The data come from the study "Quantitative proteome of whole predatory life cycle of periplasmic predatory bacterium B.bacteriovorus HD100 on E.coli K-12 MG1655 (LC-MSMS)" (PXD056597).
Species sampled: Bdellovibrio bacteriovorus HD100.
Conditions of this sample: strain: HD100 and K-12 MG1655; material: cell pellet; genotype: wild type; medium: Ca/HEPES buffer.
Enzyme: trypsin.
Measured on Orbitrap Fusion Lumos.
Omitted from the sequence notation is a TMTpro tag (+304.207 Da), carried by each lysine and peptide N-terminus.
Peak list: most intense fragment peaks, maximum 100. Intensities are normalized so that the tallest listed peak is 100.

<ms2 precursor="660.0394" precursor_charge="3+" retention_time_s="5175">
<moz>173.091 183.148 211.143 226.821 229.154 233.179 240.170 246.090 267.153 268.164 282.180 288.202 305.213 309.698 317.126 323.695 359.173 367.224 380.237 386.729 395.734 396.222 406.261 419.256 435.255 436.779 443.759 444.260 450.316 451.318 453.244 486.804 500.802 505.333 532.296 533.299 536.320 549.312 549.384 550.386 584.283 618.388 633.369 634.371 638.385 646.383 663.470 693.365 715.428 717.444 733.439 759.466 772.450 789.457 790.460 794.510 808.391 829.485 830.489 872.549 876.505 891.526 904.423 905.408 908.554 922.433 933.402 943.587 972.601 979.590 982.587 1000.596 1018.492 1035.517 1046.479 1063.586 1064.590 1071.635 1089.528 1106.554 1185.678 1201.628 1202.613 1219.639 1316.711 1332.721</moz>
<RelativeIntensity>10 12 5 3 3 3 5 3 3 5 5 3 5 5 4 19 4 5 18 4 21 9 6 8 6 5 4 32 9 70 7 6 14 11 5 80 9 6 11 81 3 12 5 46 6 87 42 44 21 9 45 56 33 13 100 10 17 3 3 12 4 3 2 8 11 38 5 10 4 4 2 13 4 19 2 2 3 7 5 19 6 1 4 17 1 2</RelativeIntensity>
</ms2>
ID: NNLILALNDGSFNLR, 99%
Chemical formula: C81[13C]7H145N23[15N]2O26
Monoisotopic mass: 1977.0968 Da
Intensity explained: 36%
Bonds covered: 11 of 14
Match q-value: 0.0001
Protein: FecR protein domain-containing protein (Bd3031, Q6MIW4)
Stretches of unproven order: G10-S11, F12-N13, L14-R15
Ion assignments: y2 288.202, y4 549.312, y6 693.365, y7 808.391, y8 922.433, y9 1035.517, y10 1106.554, y11 1219.639, y12 1332.721, b1 419.256, b2 533.299, b3 646.383, b4 759.466, b5 872.549, b6 943.587, y8-H2O 904.423, y8-NH3 905.408, y9-NH3 1018.492, y10-NH3 1089.528, y11-H2O 1201.628, y11-NH3 1202.613, a3 618.388, cleaved tag 305.213
Probably co-isolated: TVEVGPLANMLVK, 3+, precursor 660.40. Ions: y1 451.318, y2 550.386, b3 634.371, y3 663.470, b4 733.439, b5 790.460, y4 794.510, y5 908.554, y6 979.590, b7 1000.596, b8 1071.635, b9 1185.678, b10 1316.711